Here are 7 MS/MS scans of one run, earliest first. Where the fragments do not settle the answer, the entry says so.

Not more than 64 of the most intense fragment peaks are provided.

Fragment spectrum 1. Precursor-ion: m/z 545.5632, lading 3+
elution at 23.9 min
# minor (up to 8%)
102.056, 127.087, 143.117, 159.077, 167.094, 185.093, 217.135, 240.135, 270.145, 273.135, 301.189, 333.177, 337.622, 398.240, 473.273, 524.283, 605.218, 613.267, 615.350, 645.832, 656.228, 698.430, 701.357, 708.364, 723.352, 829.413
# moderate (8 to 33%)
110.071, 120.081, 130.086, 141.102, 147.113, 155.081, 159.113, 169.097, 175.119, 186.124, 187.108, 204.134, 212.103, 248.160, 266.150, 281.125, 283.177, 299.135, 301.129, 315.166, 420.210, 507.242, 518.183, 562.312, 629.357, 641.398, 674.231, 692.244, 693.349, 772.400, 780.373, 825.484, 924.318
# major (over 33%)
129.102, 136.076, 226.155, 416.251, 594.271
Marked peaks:
| m/z | ion |
|---|---|
| 110.071 | immonium H |
| 129.102 | y1-H2O |
| 130.086 | y1-NH3 |
| 136.076 | immonium Y |
| 147.113 | y1 |
| 167.094 | y2^2 |
| 273.135 | a2 |
| 301.129 | b2 |
| 315.166 | y2-H2O |
| 333.177 | y2 |
| 337.622 | b6-H2O^2 |
| 420.210 | y3 |
| 507.242 | y4 |
| 518.183 | b4 |
| 594.271 | y5 |
| 605.218 | b5 |
| 674.231 | b6-H2O |
| 692.244 | b6 |
| 693.349 | y6 |
| 780.373 | y7 |
| 924.318 | b8-H2O |
Ranking:
1. HYGC(cam)SSYSVSSSE(cam)K (confidence 0.75)
Observed mass: 1633.668 Da

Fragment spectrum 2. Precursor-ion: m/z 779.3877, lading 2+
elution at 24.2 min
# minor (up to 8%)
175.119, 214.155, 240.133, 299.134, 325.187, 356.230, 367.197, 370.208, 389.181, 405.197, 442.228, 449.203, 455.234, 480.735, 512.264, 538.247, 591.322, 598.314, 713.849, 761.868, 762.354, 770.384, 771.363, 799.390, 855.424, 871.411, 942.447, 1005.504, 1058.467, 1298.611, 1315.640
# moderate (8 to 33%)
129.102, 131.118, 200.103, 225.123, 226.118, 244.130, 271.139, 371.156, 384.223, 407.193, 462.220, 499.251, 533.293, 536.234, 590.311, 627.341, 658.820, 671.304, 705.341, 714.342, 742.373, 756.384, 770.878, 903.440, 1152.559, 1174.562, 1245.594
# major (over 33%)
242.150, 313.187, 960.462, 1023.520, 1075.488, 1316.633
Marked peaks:
| m/z | ion |
|---|---|
| 200.103 | QA internal |
| 214.155 | a2 |
| 225.123 | b2-NH3 |
| 242.150 | b2 |
| 244.130 | DK internal |
| 271.139 | QAA internal |
| 313.187 | b3 |
| 356.230 | a4 |
| 367.197 | b4-NH3 |
| 370.208 | QAAV internal |
| 371.156 | DGPT internal |
| 384.223 | b4 |
| 442.228 | PTDK internal |
| 462.220 | y3 |
| 480.735 | y8^2 |
| 538.247 | y9^2 |
| 590.311 | y4 |
| 598.314 | b6 |
| 658.820 | y12^2 |
| 705.341 | y5 |
| 713.849 | y13-H2O^2 |
| 756.384 | PTDKKE(cam) internal |
| 770.384 | precursor-H2O^2 |
| 770.878 | precursor-NH3^2 |
| 903.440 | y7 |
| 942.447 | y8-H2O |
| 960.462 | y8 |
| 1058.467 | y9-NH3 |
| 1075.488 | y9 |
| 1174.562 | y10 |
| 1245.594 | y11 |
| 1298.611 | y12-H2O |
| 1316.633 | y12 |
Ranking:
1. LQAAVDGPTDKKE(cam)E (confidence 0.30)
2. LQAAVDGPTD(cam)KKEE (confidence 0.15)
3. LQAAVDGPTDK(cam)KEE (confidence 0.10)
4. LQAAVDGPTDKK(cam)EE (confidence 0.10)
The site of the modification is ambiguous.
Observed mass: 1556.761 Da

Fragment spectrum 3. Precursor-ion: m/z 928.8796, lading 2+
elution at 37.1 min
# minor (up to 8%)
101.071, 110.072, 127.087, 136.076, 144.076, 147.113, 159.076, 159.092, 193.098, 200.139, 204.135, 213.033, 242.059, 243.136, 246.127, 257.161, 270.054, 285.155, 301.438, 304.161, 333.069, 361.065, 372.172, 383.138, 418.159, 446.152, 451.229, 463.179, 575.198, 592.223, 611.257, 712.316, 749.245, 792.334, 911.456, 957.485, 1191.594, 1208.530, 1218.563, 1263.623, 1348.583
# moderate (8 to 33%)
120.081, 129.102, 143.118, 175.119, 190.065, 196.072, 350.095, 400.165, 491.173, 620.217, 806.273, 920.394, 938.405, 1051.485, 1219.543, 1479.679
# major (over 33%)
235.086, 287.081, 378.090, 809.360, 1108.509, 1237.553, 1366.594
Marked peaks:
| m/z | ion |
|---|---|
| 120.081 | immonium F |
| 175.119 | y1 |
| 190.065 | a1 |
| 243.136 | LE internal |
| 304.161 | y2 |
| 350.095 | a2 |
| 378.090 | b2 |
| 451.229 | y3 |
| 463.179 | a3 |
| 491.173 | b3 |
| 592.223 | a4 |
| 611.257 | y4 |
| 620.217 | b4 |
| 792.334 | y6-NH3 |
| 806.273 | b6 |
| 809.360 | y6 |
| 920.394 | y7-H2O |
| 938.405 | y7 |
| 1051.485 | y8 |
| 1108.509 | y9 |
| 1219.543 | y10-H2O |
| 1237.553 | y10 |
| 1348.583 | y11-H2O |
| 1366.594 | y11 |
| 1479.679 | y12 |
Ranking:
1. (cam)-C(cam)C(cam)LEEGLEPTC(cam)FER (confidence 0.90)
Modifications: carbamidomethylation on the N-terminus, carbamidomethylation on C1, carbamidomethylation on C2 and carbamidomethylation on C11
Formula: C75H117N21O28S3
Protein: Dimethylaniline monooxygenase [N-oxide-forming] (FMO1, A0A3Q2H2F7)
Observed mass: 1855.745 Da

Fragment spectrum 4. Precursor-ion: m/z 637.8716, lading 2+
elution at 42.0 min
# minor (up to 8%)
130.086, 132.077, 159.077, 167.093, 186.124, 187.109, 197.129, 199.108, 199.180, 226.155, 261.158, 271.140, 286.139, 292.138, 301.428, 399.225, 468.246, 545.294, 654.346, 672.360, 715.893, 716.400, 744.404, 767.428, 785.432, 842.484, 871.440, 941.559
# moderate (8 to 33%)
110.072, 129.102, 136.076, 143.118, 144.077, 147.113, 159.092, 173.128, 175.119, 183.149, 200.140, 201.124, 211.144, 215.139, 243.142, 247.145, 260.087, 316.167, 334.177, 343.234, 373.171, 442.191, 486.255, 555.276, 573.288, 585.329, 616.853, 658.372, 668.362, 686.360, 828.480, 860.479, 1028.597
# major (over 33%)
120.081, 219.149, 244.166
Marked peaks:
| m/z | ion |
|---|---|
| 120.081 | immonium F |
| 129.102 | y1-H2O |
| 130.086 | y1-NH3 |
| 147.113 | y1 |
| 173.128 | SI-CO internal |
| 187.109 | VS internal |
| 197.129 | VP internal |
| 201.124 | SI internal |
| 219.149 | a2 |
| 226.155 | y2-H2O |
| 244.166 | y2 |
| 247.145 | b2 |
| 260.087 | SD(cam) internal |
| 286.139 | D(cam)L internal |
| 316.167 | b3-H2O |
| 334.177 | b3 |
| 343.234 | y3 |
| 373.171 | ISD(cam) internal |
| 399.225 | D(cam)LL internal |
| 486.255 | ISD(cam)L internal |
| 828.480 | y7 |
| 941.559 | y8 |
| 1028.597 | y9 |
Ranking:
1. FVSISD(cam)LLVPK (confidence 0.70)
Observed mass: 1273.729 Da

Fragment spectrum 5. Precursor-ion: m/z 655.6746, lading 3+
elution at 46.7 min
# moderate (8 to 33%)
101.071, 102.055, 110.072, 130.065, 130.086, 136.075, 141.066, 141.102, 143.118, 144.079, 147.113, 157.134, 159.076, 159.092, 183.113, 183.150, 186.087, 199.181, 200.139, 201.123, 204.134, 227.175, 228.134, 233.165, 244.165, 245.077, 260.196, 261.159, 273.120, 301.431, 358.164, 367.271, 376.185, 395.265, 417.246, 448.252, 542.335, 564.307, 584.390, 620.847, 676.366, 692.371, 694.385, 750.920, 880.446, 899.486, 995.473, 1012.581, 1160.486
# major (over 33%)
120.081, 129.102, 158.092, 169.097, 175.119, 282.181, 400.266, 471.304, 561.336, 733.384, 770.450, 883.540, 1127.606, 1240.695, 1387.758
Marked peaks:
| m/z | ion |
|---|---|
| 101.071 | immonium Q |
| 120.081 | immonium F |
| 141.066 | b2-H2O |
| 158.092 | y1-NH3 |
| 159.076 | b2 |
| 175.119 | y1 |
| 273.120 | b3 |
| 448.252 | y4 |
| 561.336 | y5 |
| 676.366 | y6 |
| 733.384 | y7 |
| 770.450 | b8 |
| 880.446 | y8 |
| 995.473 | y9 |
Ranking:
1. GTNLLLSAAQDFGDISVSR isolated at M+1 (confidence 0.99)
Modifications: none
Formula: C84H138N24O30
Protein: Soluble calcium-activated nucleotidase 1 (CANT1, A0A3Q2IF61)
Observed mass: 1964.002 Da (M+1 peak)

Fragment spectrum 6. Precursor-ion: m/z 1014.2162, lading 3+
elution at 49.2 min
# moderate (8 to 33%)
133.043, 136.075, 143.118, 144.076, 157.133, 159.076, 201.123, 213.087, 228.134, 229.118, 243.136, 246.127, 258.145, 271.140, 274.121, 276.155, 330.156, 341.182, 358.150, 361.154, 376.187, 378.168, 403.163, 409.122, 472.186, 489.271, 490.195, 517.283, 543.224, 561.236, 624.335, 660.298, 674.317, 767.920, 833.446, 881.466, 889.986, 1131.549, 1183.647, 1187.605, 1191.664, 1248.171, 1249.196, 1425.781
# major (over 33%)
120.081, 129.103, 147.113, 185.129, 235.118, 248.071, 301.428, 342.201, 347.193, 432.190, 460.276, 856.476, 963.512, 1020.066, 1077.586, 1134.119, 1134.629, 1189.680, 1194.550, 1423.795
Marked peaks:
| m/z | ion |
|---|---|
| 120.081 | immonium F |
| 129.103 | y1-H2O |
| 133.043 | immonium C(cam) |
| 147.113 | y1 |
| 157.133 | a2 |
| 159.076 | AS internal |
| 185.129 | b2 |
| 201.123 | LS internal |
| 228.134 | LN internal |
| 229.118 | EV internal |
| 235.118 | PH internal |
| 246.127 | C(cam)L-CO internal |
| 248.071 | SC(cam) internal |
| 258.145 | y2-H2O |
| 274.121 | C(cam)L internal |
| 276.155 | y2 |
| 342.201 | LEV internal |
| 347.193 | y3 |
| 361.154 | SC(cam)L internal |
| 376.187 | DLF internal |
| 403.163 | C(cam)LE internal |
| 432.190 | b4 |
| 460.276 | y4 |
| 489.271 | LDLF internal |
| 490.195 | SC(cam)LE internal |
| 674.317 | b6 |
| 767.920 | y14-NH3^2 |
| 833.446 | y15^2 |
| 881.466 | y16-NH3^2 |
| 889.986 | y16^2 |
| 963.512 | y17^2 |
| 1020.066 | y18^2 |
| 1077.586 | y19^2 |
| 1134.119 | y20^2 |
| 1134.629 | y20^2 13C |
| 1183.647 | y21^2 |
| 1189.680 | y11 |
| 1248.171 | y22^2 |
| 1423.795 | y13 |
Ranking:
1. IASC(cam)LEVLDLFLNQPHPVLSSFVLAEK isolated at M+1 (confidence 0.99)
Modifications: carbamidomethylation on C4
Formula: C140H223N33O40S
Protein: Fatty acid synthase (FASN, F7DDN1)
Observed mass: 3039.627 Da (M+1 peak)

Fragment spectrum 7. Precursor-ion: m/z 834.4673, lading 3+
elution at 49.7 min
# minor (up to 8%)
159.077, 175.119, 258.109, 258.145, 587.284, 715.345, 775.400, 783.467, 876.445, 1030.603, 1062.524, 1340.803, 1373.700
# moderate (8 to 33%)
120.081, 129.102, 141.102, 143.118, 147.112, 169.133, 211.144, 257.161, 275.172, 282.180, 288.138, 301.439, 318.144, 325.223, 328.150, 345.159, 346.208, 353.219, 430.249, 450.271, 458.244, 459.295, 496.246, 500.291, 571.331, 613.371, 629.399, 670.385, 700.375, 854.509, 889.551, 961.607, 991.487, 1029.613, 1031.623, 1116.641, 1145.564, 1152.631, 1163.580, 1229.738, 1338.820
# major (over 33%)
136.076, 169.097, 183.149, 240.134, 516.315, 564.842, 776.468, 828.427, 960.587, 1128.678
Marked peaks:
| m/z | ion |
|---|---|
| 120.081 | immonium F |
| 129.102 | a1 |
| 136.076 | immonium Y |
| 141.102 | PA-CO internal |
| 147.112 | y1 |
| 169.097 | PA internal |
| 183.149 | PL-CO internal |
| 211.144 | PL internal |
| 240.134 | PAA internal |
| 257.161 | y2-H2O |
| 258.109 | EQ internal |
| 258.145 | y2-NH3 |
| 275.172 | y2 |
| 282.180 | LPA internal |
| 288.138 | b2 |
| 345.159 | b3 |
| 346.208 | y3 |
| 353.219 | LPAA internal |
| 430.249 | a4 |
| 450.271 | PLPAA internal |
| 458.244 | b4 |
| 459.295 | y4 |
| 516.315 | y5 |
| 564.842 | y11^2 |
| 571.331 | b5 |
| 613.371 | PAAIFL internal |
| 629.399 | y6 |
| 700.375 | b6 |
| 776.468 | y7 |
| 828.427 | b7 |
| 889.551 | y8 |
| 960.587 | y9 |
| 991.487 | b8 |
| 1031.623 | y10 |
| 1062.524 | b9 |
| 1128.678 | y11 |
| 1145.564 | b10-H2O |
| 1163.580 | b10 |
| 1338.820 | y13 |
| 1373.700 | b12 |
Ranking:
1. (carb)-LMGLIEQYATPLPAAIFLGLAQK (confidence 0.80)
Observed mass: 2500.380 Da

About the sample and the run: The sample material stems from Equus caballus. Sample details: material: embryo (conceptus). Proteolysis was carried out with trypsin. Fragment spectra were generated by HCD and measured on Q Exactive HF.